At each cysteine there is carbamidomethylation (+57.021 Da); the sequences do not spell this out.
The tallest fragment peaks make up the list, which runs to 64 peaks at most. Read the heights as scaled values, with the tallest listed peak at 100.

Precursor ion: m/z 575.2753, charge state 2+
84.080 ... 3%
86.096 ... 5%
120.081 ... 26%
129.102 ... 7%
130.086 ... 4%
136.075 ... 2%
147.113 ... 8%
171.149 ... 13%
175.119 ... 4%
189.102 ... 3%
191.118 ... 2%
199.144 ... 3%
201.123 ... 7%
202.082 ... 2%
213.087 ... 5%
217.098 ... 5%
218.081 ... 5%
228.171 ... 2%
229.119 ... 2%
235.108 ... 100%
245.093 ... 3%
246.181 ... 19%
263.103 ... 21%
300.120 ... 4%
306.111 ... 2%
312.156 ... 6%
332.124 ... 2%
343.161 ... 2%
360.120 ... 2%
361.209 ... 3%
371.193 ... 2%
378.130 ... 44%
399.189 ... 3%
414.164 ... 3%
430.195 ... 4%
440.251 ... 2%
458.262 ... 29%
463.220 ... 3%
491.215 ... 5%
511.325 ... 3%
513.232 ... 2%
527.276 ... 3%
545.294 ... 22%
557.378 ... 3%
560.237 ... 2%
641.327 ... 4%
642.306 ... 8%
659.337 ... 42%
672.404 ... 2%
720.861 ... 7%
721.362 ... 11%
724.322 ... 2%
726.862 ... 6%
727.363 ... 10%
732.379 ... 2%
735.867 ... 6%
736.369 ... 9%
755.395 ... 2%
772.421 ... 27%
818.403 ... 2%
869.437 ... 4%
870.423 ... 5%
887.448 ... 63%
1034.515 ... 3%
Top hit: N[+0.9840]FDLNSPDVK
Chance of being right: 99%
Modifications: deamidation on N1
Elemental formula: C50H76N12O19
Theoretical neutral mass: 1148.5350 Da
Intensity explained: 81%
Bond coverage: 9 of 9
Precursor neutral mass: 1148.536 Da
Residues the ladder does not order: none
Fragment matches:
235.11 → a2+
887.45 → y8+
378.13 → b3+
659.34 → y6+
458.26 → y4+
772.42 → y7+
120.08 → immonium F
545.29 → y5+
263.10 → b2+
246.18 → y2+
642.31 → y6-NH3+
147.11 → y1+
201.12 → int. DL-CO
129.10 → y1-H2O+
312.16 → int. PDV
870.42 → y8-NH3+
213.09 → int. PD
86.10 → immonium L/I
491.22 → b4+
869.44 → y8-H2O+
430.20 → int. DLNS
300.12 → int. SPD
130.09 → y1-NH3+
641.33 → y6-H2O+
361.21 → y3+
463.22 → a4+
399.19 → int. SPDV
84.08 → immonium K-NH3
245.09 → b2-H2O+
414.16 → int. NSPD
1034.52 → y9+
343.16 → int. DLN
360.12 → b3-H2O+
202.08 → int. NS
229.12 → int. DL
755.40 → y7-NH3+
440.25 → y4-H2O+
228.17 → y2-H2O+

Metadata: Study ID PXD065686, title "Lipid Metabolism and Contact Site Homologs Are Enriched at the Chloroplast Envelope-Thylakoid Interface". Organism: Lathyrus oleraceus. Peptides were produced with trypsin as the protease. MS instrument: Orbitrap Eclipse.